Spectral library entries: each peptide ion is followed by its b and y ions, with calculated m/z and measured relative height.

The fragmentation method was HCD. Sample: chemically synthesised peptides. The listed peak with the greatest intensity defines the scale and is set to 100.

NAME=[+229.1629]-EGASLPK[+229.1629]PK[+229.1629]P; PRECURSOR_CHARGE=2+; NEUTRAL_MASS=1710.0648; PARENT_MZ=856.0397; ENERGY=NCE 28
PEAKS
[359.213, 14] "b1"
[416.234, 3] "b2"
[487.271, 11] "b3"
[512.850, 11] "y5²⁺"
[569.392, 8] "y6²⁺"
[570.381, 38] "y3"
[571.353, 10] "b7²⁺"
[574.303, 15] "b4"
[612.908, 4] "y7²⁺"
[648.426, 2] "y8²⁺"
[676.937, 18] "y9²⁺"
[687.387, 40] "b5"
[798.508, 100] "b9²⁺"
[927.639, 4] "y4"
[1024.692, 43] "y5"
[1137.776, 5] "y6"
[1141.698, 21] "b7"
[1224.808, 7] "y7"
[1352.867, 6] "y9"

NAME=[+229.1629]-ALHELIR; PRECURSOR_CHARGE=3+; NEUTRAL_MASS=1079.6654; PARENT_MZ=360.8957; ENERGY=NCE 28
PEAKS
[175.119, 24] "y1"
[276.179, 65] "b3²⁺"
[288.203, 16] "y2"
[301.207, 30] "b1"
[334.198, 24] "y5²⁺"
[340.700, 39] "b4²⁺"
[390.740, 2] "y6²⁺"
[397.242, 8] "b5²⁺"
[401.287, 48] "y3"
[414.291, 100] "b2"
[453.784, 1] "b6²⁺"
[530.330, 54] "y4"
[551.350, 9] "b3"
[667.389, 2] "y5"
[680.393, 1] "b4"

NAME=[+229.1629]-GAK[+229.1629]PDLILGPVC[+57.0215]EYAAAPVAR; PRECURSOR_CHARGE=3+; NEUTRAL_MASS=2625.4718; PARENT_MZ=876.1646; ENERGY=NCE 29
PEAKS
[175.119, 7] "y1"
[246.156, 1] "y2"
[358.247, 7] "b3²⁺"
[442.277, 12] "y4"
[464.287, 100] "b5²⁺"
[513.314, 8] "y5"
[520.829, 41] "b6²⁺"
[554.266, 1] "y10²⁺"
[577.371, 65] "b7²⁺"
[584.352, 11] "y6"
[633.913, 42] "b8²⁺"
[652.327, 8] "y12²⁺"
[655.389, 13] "y7"
[662.424, 36] "b9²⁺"
[680.838, 3] "y13²⁺"
[710.950, 3] "b10²⁺"
[715.487, 7] "b3"
[737.380, 1] "y14²⁺"
[760.484, 10] "b11²⁺"
[818.452, 20] "y8"
[840.500, 5] "b12²⁺"
[905.021, 8] "b13²⁺"
[927.566, 12] "b5"
[947.495, 14] "y9"
[986.553, 5] "b14²⁺"
[1022.071, 5] "b15²⁺"
[1040.651, 9] "b6"
[1057.590, 3] "b16²⁺"
[1093.108, 3] "b17²⁺"
[1107.525, 27] "y10"
[1153.734, 15] "b7"
[1206.594, 8] "y11"
[1226.687, 2] "b20²⁺"
[1266.819, 12] "b8"
[1303.646, 22] "y12"
[1323.840, 12] "b9"
[1360.668, 41] "y13"
[1473.752, 19] "y14"
[1519.961, 1] "b11"
[1586.836, 4] "y15"
[1699.920, 14] "y16"
[1912.000, 3] "y18"

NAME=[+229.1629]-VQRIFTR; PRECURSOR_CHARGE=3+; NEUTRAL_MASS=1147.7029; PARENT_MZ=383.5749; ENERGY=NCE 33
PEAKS
[175.119, 74] "y1"
[212.121, 5] "y3²⁺"
[268.663, 3] "y4²⁺"
[276.167, 33] "y2"
[307.203, 60] "b3²⁺"
[329.239, 63] "b1"
[346.714, 4] "y5²⁺"
[363.745, 15] "b4²⁺"
[410.743, 20] "y6²⁺"
[423.235, 100] "y3"
[437.279, 25] "b5²⁺"
[457.297, 36] "b2"
[487.803, 29] "b6²⁺"
[536.319, 54] "y4"
[692.420, 2] "y5"

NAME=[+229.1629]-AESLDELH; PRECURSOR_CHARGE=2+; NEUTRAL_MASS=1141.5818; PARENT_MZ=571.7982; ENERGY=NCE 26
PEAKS
[156.077, 77] "y1"
[269.161, 14] "y2"
[301.207, 1] "b1"
[398.203, 5] "y3"
[430.250, 3] "b2"
[513.230, 1] "y4"
[517.282, 2] "b3"
[630.366, 7] "b4"
[713.346, 2] "y6"
[745.393, 34] "b5"
[842.389, 1] "y7"
[874.436, 87] "b6"
[987.520, 100] "b7"

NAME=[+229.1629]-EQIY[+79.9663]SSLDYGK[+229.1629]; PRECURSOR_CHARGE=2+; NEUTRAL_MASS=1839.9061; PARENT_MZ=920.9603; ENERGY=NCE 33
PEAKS
[359.213, 48] "b1"
[376.276, 29] "y1"
[433.297, 34] "y2"
[487.271, 42] "b2"
[596.361, 100] "y3"
[600.355, 24] "b3"
[711.387, 21] "y4"
[824.472, 10] "y5"
[843.385, 23] "b4"
[911.504, 14] "y6"
[930.417, 6] "b5"
[998.536, 12] "y7"
[1017.449, 4] "b6"
[1130.533, 4] "b7"
[1241.565, 16] "y8"
[1245.560, 43] "b8"
[1354.649, 10] "y9"
[1408.624, 5] "b9"

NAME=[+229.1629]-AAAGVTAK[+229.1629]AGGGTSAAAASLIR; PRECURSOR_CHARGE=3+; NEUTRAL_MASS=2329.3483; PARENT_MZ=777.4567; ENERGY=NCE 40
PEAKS
[175.119, 100] "y1"
[288.203, 10] "y2"
[301.207, 75] "b1"
[372.244, 69] "b2"
[401.287, 7] "y3"
[443.282, 40] "b3"
[488.319, 10] "y4"
[500.303, 66] "b4"
[559.356, 8] "y5"
[564.861, 64] "b8²⁺"
[599.371, 57] "b5"
[600.379, 41] "b9²⁺"
[628.890, 20] "b10²⁺"
[630.393, 12] "y6"
[657.401, 17] "b11²⁺"
[685.911, 10] "b12²⁺"
[700.419, 37] "b6"
[701.430, 24] "y7"
[736.435, 16] "b13²⁺"
[772.468, 24] "y8"
[779.951, 25] "b14²⁺"
[780.457, 33] "y15²⁺"
[815.470, 50] "b15²⁺"
[815.976, 44] "y16²⁺"
[850.988, 48] "b16²⁺"
[859.500, 20] "y9"
[866.499, 27] "y17²⁺"
[886.507, 43] "b17²⁺"
[916.034, 5] "y18²⁺"
[922.026, 26] "b18²⁺"
[944.544, 28] "y19²⁺"
[960.547, 11] "y10"
[965.542, 16] "b19²⁺"
[980.063, 21] "y20²⁺"
[1015.581, 34] "y21²⁺"
[1017.569, 13] "y11"
[1074.590, 21] "y12"
[1078.626, 19] "b21²⁺"
[1131.612, 80] "y13"
[1202.649, 83] "y14"
[1559.907, 10] "y15"
[1731.991, 12] "y17"

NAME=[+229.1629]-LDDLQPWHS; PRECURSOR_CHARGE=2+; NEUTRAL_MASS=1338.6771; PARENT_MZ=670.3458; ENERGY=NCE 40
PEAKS
[243.109, 43] "y2"
[343.254, 15] "b1"
[429.188, 3] "y3"
[458.281, 22] "b2"
[526.241, 4] "y4"
[573.308, 100] "b3"
[686.392, 42] "b4"
[814.451, 63] "b5"
[911.504, 6] "b6"
[1097.583, 3] "b7"

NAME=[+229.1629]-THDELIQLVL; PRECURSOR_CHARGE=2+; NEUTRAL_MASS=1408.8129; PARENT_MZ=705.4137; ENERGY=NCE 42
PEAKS
[132.102, 1] "y1"
[231.170, 4] "y2"
[331.218, 4] "b1"
[413.219, 100] "b5²⁺"
[468.277, 10] "b2"
[469.761, 7] "b6²⁺"
[533.790, 4] "b7²⁺"
[583.304, 23] "b3"
[712.346, 51] "b4"
[825.430, 55] "b5"
[938.514, 25] "b6"
[1066.573, 6] "b7"

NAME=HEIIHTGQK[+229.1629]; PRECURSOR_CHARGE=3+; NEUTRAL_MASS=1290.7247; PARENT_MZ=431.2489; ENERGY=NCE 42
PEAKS
[267.109, 100] "b2"
[315.672, 11] "b5²⁺"
[376.276, 88] "y1"
[380.193, 90] "b3"
[400.235, 8] "y5²⁺"
[493.277, 45] "b4"
[504.334, 22] "y2"
[561.356, 63] "y3"
[662.403, 47] "y4"